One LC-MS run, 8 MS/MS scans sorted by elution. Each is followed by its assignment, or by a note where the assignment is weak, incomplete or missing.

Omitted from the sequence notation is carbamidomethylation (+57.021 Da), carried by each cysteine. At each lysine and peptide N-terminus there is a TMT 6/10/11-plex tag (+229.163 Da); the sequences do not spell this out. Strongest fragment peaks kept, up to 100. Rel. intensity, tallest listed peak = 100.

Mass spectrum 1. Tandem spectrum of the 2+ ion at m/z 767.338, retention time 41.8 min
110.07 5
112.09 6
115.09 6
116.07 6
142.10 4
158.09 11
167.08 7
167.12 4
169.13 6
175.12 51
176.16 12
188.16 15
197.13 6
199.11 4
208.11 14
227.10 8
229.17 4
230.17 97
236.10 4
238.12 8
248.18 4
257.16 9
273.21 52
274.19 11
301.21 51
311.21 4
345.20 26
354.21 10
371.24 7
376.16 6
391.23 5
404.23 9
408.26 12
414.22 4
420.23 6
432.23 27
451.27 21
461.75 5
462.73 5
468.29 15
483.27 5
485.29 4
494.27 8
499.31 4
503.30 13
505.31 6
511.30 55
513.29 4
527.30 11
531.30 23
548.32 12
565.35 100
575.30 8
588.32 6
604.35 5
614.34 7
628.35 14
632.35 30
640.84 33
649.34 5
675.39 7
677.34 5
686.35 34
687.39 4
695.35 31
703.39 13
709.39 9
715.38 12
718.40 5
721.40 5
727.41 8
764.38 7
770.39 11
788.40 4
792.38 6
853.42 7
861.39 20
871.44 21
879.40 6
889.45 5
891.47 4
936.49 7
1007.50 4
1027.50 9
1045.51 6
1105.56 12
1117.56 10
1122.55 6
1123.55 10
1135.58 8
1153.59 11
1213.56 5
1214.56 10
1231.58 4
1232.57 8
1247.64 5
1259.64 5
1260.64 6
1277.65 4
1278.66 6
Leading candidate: DSVTCS(+79.97)PGM(+15.99)VR
Estimated probability: 99%
Annotated peaks: Imm-R-NH3 at 112.09, y1-NH3+ at 158.09, y1+ at 175.12, cleaved tag at 230.17, y2-NH3+ at 257.16, y2+ at 274.19, b1+ at 345.20, a2+ at 404.23, b2-H2O+ at 414.22, b2+ at 432.23, a3+ at 503.30, y5-CH4SO+ at 511.30, b3-H2O+ at 513.29, b3+ at 531.30, y5+ at 575.30, a4+ at 604.35, b4-H2O+ at 614.34, b4+ at 632.35, a5+ at 764.38, b5+ at 792.38, b6-H3PO4+ at 861.39

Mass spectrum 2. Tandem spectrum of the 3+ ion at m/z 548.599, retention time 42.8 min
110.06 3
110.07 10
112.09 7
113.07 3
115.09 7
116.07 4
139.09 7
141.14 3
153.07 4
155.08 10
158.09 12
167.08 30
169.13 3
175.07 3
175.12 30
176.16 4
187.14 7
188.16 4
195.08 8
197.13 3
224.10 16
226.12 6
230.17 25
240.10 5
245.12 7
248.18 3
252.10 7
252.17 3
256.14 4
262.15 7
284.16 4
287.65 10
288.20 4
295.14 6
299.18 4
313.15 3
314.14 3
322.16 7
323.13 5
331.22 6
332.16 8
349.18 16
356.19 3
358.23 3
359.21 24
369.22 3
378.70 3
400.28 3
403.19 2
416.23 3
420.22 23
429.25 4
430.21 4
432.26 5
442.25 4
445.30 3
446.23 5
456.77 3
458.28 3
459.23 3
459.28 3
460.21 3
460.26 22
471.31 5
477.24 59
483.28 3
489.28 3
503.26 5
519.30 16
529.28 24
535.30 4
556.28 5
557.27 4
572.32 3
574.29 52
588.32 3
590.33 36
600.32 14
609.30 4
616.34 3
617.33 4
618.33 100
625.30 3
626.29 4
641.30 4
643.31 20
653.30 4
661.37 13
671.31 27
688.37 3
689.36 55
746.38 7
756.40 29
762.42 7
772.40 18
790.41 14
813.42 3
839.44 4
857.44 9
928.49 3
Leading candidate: ETSAATLS(+79.97)PGASSR
Estimated probability: 99%
Annotated peaks: Imm-R-NH3 at 112.09, int PG at 155.08, y1-NH3+ at 158.09, int SS at 175.07, y1+ at 175.12, int PGA at 226.12, cleaved tag at 230.17, y2-NH3+ at 245.12, y2+ at 262.15, y6++ at 287.65, int PGAS at 313.15, y7-H3PO4++ at 322.16, a1+ at 331.22, y3-NH3+ at 332.16, y3+ at 349.18, b1+ at 359.21, y8-H3PO4++ at 378.70, y4-NH3+ at 403.19, y4+ at 420.22, a2+ at 432.26, b2-H2O+ at 442.25, y5-H2O+ at 459.23, y5-NH3+ at 460.21, b2+ at 460.26, y5+ at 477.24, a3+ at 519.30, b3-H2O+ at 529.28, y6-H2O+ at 556.28, y6-NH3+ at 557.27, y6+ at 574.29, a4+ at 590.33, b4-H2O+ at 600.32, b4+ at 618.33, y7-H3PO4+ at 643.31, a5+ at 661.37, b5+ at 689.36, y8-H3PO4+ at 756.40, a6+ at 762.42, b6-H2O+ at 772.40, b6+ at 790.41, y9-H3PO4+ at 857.44, y10-H3PO4+ at 928.49

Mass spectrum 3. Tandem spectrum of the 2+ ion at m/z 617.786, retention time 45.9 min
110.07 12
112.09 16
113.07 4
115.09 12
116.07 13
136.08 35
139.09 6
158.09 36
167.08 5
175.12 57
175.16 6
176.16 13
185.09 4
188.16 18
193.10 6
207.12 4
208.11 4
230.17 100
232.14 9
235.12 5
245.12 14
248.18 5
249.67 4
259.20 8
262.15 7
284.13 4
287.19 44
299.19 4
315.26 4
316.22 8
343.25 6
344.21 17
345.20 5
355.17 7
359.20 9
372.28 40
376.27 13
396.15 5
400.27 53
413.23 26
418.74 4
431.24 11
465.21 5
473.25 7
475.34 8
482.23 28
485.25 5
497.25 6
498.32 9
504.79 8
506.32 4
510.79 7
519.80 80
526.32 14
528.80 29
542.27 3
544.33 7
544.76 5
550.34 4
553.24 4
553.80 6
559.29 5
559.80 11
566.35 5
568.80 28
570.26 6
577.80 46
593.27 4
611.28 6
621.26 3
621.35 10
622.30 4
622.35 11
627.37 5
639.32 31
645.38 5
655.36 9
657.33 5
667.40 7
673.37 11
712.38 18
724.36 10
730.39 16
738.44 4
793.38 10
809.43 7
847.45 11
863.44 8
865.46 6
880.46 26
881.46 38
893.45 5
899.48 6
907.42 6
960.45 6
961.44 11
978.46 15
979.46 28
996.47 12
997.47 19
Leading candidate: NS(+79.97)LEGYSR
Estimated probability: 99%
Annotated peaks: Imm-R-NH3 at 112.09, Imm-Y at 136.08, y1-NH3+ at 158.09, y1+ at 175.12, cleaved tag at 230.17, y2-NH3+ at 245.12, y2+ at 262.15, a1+ at 316.22, b1+ at 344.21, b2-H3PO4+ at 413.23, y4-NH3+ at 465.21, y4+ at 482.23, b3-H3PO4+ at 526.32, precursor-H3PO4++ at 568.80, y5-H2O+ at 593.27, y5+ at 611.28, b4-H3PO4+ at 655.36, b5-H3PO4+ at 712.38, y6+ at 724.36, y7-H3PO4+ at 793.38

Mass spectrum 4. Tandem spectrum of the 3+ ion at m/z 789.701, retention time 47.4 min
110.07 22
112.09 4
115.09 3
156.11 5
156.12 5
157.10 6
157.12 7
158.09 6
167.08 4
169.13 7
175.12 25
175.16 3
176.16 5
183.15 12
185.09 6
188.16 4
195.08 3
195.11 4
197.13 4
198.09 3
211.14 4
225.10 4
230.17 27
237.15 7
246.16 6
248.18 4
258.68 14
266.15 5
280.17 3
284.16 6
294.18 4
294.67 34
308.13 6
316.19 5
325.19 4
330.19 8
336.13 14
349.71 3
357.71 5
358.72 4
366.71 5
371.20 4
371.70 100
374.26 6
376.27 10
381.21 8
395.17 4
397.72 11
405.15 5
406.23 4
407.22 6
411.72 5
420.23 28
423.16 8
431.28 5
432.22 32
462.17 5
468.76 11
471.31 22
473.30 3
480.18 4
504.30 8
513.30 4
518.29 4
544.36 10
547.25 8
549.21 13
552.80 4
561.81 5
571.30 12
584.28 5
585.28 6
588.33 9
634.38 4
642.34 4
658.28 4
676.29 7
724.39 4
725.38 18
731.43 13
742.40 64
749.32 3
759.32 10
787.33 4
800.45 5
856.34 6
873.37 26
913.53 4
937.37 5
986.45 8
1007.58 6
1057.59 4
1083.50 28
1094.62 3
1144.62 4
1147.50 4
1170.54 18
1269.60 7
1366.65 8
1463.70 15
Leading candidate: SRDAT(+79.97)PPVSPINM(+15.99)EDQER
Estimated probability: 99%
Annotated peaks: Imm-R-NH3 at 112.09, y1-NH3+ at 158.09, y1+ at 175.12, cleaved tag at 230.17, b2++ at 237.15, int PVS-H2O at 266.15, int PVS at 284.16, int PPV at 294.18, b3++ at 294.67, int PIN at 325.19, b4++ at 330.19, b5-H3PO4++ at 371.70, int PPVS at 381.21, b6-H3PO4++ at 420.23, y3+ at 432.22, b7-H3PO4++ at 468.76, b2+ at 473.30, b8-H3PO4++ at 518.29, y4+ at 547.25, b9-H3PO4++ at 561.81, b3-NH3+ at 571.30, b3+ at 588.33, b4-NH3+ at 642.34, y5-H2O+ at 658.28, y5+ at 676.29, b5-H3PO4+ at 742.40, y6-CH4SO+ at 759.32, y7-CH4SO+ at 873.37, y7+ at 937.37, y8-CH4SO+ at 986.45, y9-CH4SO+ at 1083.50, y9+ at 1147.50, y10-CH4SO+ at 1170.54, y11-CH4SO+ at 1269.60, y12-CH4SO+ at 1366.65, y13-CH4SO+ at 1463.70

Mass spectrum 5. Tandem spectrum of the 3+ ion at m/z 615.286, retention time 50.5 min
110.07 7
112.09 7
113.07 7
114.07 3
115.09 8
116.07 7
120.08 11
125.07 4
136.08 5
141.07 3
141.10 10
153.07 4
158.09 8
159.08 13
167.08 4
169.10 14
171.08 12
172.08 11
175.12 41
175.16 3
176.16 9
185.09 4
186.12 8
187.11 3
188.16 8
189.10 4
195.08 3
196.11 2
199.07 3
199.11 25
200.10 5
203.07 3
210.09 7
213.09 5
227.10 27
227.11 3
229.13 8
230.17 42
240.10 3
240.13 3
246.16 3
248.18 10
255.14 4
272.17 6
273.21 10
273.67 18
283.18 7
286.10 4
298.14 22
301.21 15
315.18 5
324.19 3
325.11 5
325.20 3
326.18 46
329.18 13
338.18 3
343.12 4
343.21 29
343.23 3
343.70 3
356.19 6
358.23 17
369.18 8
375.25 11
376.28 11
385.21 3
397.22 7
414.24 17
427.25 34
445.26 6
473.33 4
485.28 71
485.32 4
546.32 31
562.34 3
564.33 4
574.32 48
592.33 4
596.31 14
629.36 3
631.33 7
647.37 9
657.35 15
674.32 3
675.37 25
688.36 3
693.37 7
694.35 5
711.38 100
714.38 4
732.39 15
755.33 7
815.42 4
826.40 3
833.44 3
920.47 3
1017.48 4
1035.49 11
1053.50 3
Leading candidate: AGSFT(+79.97)GTSDPEAAPAR
Estimated probability: 65%
Close rivals: AGSFTGTS(+79.97)DPEAAPAR, probability 10%; AGS(+79.97)FTGTSDPEAAPAR, probability 10%; AGSFTGT(+79.97)SDPEAAPAR, probability 10%
Localization is not certain.
Annotated peaks for the first candidate: Imm-R-NH3 at 112.09, Imm-F at 120.08, int GT-H2O at 141.07, int AP-CO at 141.10, y1-NH3+ at 158.09, int GT at 159.08, int AP at 169.10, y1+ at 175.12, int DP-CO at 185.09, int PE-CO at 199.11, int SD at 203.07, int DP at 213.09, int PE at 227.10, y2-NH3+ at 229.13, cleaved tag at 230.17, int AAP at 240.13, y2+ at 246.16, a1+ at 273.21, int PEA at 298.14, b1+ at 301.21, y3-H2O+ at 325.20, y3-NH3+ at 326.18, y3+ at 343.21, y7++ at 356.19, b2+ at 358.23, int PEAA at 369.18, y4-NH3+ at 397.22, y4+ at 414.24, b3-H2O+ at 427.25, b3+ at 445.26, y5+ at 485.28, a4+ at 564.33, b4-H2O+ at 574.32, b4+ at 592.33, y6-H2O+ at 596.31, b5-H3PO4+ at 675.37, y7-H2O+ at 693.37, y7-NH3+ at 694.35, y7+ at 711.38, b6-H3PO4+ at 732.39, b5-H2O+ at 755.33, y8+ at 826.40, b7-H3PO4+ at 833.44, b8-H3PO4+ at 920.47, b9-H3PO4+ at 1035.49

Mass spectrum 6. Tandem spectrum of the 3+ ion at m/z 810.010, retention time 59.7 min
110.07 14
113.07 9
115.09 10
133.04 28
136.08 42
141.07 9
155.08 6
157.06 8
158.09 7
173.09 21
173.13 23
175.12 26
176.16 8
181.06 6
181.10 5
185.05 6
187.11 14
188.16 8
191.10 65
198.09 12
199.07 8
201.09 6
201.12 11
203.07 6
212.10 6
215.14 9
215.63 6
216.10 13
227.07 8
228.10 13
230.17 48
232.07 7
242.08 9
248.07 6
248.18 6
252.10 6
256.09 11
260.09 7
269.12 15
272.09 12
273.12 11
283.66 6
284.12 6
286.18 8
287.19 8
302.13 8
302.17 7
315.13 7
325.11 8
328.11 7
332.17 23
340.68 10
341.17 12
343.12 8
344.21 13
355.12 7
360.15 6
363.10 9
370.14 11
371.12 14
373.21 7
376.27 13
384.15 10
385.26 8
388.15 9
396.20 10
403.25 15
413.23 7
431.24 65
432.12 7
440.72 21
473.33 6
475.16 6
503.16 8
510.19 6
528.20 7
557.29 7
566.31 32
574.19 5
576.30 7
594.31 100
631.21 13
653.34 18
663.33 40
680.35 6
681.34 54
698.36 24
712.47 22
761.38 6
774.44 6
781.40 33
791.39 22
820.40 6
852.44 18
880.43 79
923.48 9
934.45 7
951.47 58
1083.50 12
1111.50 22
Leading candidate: GGSYSQAACSDSAQGSDVS(+79.97)LTA
Estimated probability: 30%
Close rivals: GGSYSQAACSDSAQGS(+79.97)DVSLTA, probability 25%; GGSYSQAACSDS(+79.97)AQGSDVSLTA, probability 25%; GGSYSQAACS(+79.97)DSAQGSDVSLTA, probability 10%
Localization is not certain.
Annotated peaks for the first candidate: Imm-C(cam) at 133.04, Imm-Y at 136.08, y2-H2O+ at 173.09, int SD-H2O at 185.05, y2+ at 191.10, int SQ-H2O at 198.09, int SD at 203.07, int LT at 215.14, int SQ at 216.10, cleaved tag at 230.17, int AC at 232.07, int GSD-H2O at 242.08, int CS at 248.07, int GSD at 260.09, int QGS at 273.12, int SDV-H2O at 284.12, y3-H2O+ at 286.18, b1+ at 287.19, int SDV at 302.13, b2+ at 344.21, int CSD at 363.10, y4-H3PO4+ at 373.21, int QGSD at 388.15, a3+ at 403.25, b3-H2O+ at 413.23, b3+ at 431.24, a4+ at 566.31, b4-H2O+ at 576.30, b4+ at 594.31, a5+ at 653.34, b5-H2O+ at 663.33, b5+ at 681.34, b6-H2O+ at 791.39, a7+ at 852.44, b7+ at 880.43, a8+ at 923.48, b8-NH3+ at 934.45, b8+ at 951.47, a9+ at 1083.50, b9+ at 1111.50

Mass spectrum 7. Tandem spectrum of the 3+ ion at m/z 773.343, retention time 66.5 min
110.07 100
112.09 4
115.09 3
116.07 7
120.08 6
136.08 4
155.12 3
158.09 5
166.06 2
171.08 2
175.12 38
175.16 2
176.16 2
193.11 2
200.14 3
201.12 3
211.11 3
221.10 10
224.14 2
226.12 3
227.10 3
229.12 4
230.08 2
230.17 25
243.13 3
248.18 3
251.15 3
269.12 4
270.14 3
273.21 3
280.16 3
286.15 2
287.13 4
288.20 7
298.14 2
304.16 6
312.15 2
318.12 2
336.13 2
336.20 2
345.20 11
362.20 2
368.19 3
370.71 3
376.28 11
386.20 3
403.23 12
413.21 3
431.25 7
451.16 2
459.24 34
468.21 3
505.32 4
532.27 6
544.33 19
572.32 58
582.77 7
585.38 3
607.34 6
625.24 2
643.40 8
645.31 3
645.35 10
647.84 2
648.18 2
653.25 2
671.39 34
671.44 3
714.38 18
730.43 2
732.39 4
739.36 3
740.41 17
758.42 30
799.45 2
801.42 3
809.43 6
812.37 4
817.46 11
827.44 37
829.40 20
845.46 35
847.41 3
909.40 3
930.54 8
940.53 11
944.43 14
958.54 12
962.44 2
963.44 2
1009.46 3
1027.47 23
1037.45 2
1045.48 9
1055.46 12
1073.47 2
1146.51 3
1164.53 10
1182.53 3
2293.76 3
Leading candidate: DNLVSS(+79.97)IHT(+79.97)DDSLEVER
Estimated probability: 45%
Close rivals: DNLVSSIHT(+79.97)DDS(+79.97)LEVER, probability 30%; DNLVSS(+79.97)IHTDDS(+79.97)LEVER, probability 15%; DNLVS(+79.97)SIHT(+79.97)DDSLEVER, probability 5%
Localization is not certain.
Annotated peaks for the first candidate: Imm-H at 110.07, Imm-R-NH3 at 112.09, y1-NH3+ at 158.09, y1+ at 175.12, int SL at 201.12, int EV-H2O at 211.11, int EV at 229.12, cleaved tag at 230.17, int LE at 243.13, int IH at 251.15, y2-H2O+ at 286.15, y2-NH3+ at 287.13, y2+ at 304.16, b1+ at 345.20, y3-NH3+ at 386.20, y3+ at 403.23, a2+ at 431.25, b2+ at 459.24, y4+ at 532.27, a3+ at 544.33, b3+ at 572.32, a4+ at 643.40, y5+ at 645.35, b4+ at 671.39, y6-H2O+ at 714.38, a5+ at 730.43, y6+ at 732.39, b5-H2O+ at 740.41, b5+ at 758.42, b6-H3PO4+ at 827.44, y7-H2O+ at 829.40, y7+ at 847.41, b7-H3PO4+ at 940.53, y8-H2O+ at 944.43, y8+ at 962.44, y8+ isotope at 963.44, y9-H3PO4+ at 1045.48, y10-H3PO4+ at 1182.53

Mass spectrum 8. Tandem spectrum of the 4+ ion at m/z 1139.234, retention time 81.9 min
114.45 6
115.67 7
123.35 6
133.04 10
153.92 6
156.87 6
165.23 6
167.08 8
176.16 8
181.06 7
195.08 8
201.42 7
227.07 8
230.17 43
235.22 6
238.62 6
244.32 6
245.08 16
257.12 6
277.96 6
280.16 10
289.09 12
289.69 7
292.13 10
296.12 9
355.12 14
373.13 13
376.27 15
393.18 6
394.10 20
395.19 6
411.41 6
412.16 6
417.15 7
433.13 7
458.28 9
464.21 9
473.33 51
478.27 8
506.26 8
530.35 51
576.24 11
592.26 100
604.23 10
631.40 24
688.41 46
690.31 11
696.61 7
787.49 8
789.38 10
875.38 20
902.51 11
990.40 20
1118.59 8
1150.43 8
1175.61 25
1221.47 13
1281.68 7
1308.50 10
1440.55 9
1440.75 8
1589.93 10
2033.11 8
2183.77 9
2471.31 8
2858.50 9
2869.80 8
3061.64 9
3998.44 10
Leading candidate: SCDPGEDCASCQQDEIDVVPES(+79.97)PLS(+79.97)DVGSEDVGTGPK
Estimated probability: 80%
Close rivals: SCDPGEDCAS(+79.97)CQQDEIDVVPES(+79.97)PLSDVGSEDVGTGPK, probability 5%
Localization is not certain.
Annotated peaks for the first candidate: Imm-C(cam) at 133.04, int ED-H2O at 227.07, cleaved tag at 230.17, int ED at 245.08, int QQ at 257.12, int CQ at 289.09, int QDE-H2O at 355.12, int QDE at 373.13, y1+ at 376.27, int PES(+79.97) at 394.10, int CQQ at 417.15, y2+ at 473.33, y3+ at 530.35, b3+ at 592.26, int PES(+79.97)PL at 604.23, y4+ at 631.40, y5+ at 688.41, y6+ at 787.49, b6+ at 875.38, y7+ at 902.51, b7+ at 990.40, y9+ at 1118.59, b8+ at 1150.43, y10+ at 1175.61, b9+ at 1221.47, b10+ at 1308.50

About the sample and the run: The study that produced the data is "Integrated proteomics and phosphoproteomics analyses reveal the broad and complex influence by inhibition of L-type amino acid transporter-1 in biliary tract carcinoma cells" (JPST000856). Sample from Homo sapiens. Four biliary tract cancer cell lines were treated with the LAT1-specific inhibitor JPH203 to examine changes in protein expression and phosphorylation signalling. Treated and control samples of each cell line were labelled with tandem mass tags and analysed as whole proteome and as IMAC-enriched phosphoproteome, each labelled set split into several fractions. Proteolysis was carried out with trypsin. For these measurements the instrument was Q Exactive.